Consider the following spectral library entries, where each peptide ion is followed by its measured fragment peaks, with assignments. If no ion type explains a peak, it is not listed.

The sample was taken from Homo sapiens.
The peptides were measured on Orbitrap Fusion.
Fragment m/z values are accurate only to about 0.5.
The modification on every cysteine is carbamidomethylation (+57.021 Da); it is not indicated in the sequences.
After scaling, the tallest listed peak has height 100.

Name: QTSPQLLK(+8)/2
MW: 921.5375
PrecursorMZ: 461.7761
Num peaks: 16
101.14 31 a1
137.07 100 y1-H2O
155.11 60 y1
212.14 18 b2-H2O
268.12 36 y2
303.75 49 y5^2
381.30 31 y3
492.29 13 y4-NH3
509.34 21 y4
524.25 51 b5-H2O
525.28 20 b5-H2O isotope
606.40 45 y5
607.41 15 y5 isotope
637.29 26 b6-H2O
693.40 25 y6
694.37 13 y6 isotope
Match confidence: high, 99%